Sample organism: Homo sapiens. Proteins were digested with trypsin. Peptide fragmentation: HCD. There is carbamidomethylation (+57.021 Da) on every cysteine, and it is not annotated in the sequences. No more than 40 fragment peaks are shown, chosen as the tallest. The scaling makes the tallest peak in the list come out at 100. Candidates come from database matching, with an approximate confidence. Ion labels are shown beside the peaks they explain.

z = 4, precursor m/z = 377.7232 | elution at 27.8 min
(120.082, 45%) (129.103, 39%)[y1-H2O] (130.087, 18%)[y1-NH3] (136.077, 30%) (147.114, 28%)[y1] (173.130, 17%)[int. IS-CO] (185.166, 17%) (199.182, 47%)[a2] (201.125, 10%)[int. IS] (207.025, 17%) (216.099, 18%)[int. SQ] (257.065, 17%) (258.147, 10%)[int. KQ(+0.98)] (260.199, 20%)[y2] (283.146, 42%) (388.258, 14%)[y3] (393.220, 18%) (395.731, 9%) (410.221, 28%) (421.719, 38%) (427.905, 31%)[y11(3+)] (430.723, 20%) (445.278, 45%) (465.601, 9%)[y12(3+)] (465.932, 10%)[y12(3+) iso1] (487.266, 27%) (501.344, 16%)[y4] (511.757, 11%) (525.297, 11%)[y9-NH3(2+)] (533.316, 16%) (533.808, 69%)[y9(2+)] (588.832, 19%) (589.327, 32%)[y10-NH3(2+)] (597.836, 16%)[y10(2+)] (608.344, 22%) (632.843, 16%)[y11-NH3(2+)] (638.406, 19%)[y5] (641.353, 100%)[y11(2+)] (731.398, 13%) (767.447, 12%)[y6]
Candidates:
#1 IISQGNKQ(+0.98)HLQLK (0.85)
#2 IISQGN(+0.98)KQHLQLK (0.10)
PTMs: deamidation on Q8
Molecular formula: C66H114N20O20
Calculated mass: 1506.8518 Da
Protein: Protocadherin beta-16 (PCDHB16, Q9NRJ7)
Position in protein: 66-78
Taxon: Homo sapiens
Measured neutral mass: 1506.864 Da
Order not fixed by the main ion series: G5-K7